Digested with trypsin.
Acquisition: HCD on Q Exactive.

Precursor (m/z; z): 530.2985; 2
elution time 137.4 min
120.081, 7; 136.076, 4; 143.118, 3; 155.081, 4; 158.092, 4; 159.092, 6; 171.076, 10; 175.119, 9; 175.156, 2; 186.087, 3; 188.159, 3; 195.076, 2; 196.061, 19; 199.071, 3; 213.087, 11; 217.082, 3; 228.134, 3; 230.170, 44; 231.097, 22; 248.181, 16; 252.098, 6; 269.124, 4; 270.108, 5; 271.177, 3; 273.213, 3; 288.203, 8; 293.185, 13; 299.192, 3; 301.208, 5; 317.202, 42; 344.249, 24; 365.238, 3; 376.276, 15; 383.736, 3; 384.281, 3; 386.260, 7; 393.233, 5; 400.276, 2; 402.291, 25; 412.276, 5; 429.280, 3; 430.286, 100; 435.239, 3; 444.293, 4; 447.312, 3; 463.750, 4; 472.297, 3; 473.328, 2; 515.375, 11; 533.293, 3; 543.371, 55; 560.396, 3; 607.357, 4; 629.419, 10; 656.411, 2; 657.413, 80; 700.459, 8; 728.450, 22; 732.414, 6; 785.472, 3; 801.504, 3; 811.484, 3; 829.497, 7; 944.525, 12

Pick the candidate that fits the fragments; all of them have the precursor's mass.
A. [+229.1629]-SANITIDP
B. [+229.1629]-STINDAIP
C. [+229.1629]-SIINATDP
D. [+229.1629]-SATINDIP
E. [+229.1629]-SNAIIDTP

Candidate C, [+229.1629]-SIINATDP. Count the b and y ions that match: 4 for A, 2 for B, 8 for C, 2 for D and 3 for E.

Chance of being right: 0.99
Interpreted peaks: 158.092 = internal NA-CO | 186.087 = internal NA | 199.071 = internal TD-H2O | 213.087 = y2-H2O | 217.082 = internal TD | 228.134 = internal IN | 230.170 = whole tag | 231.097 = y2 | 317.202 = b1 | 402.291 = a2 | 412.276 = b2-H2O | 430.286 = b2 | 515.375 = a3 | 543.371 = b3 | 629.419 = a4 | 657.413 = b4 | 700.459 = a5 | 728.450 = b5 | 801.504 = a6 | 811.484 = b6-H2O | 829.497 = b6 | 944.525 = b7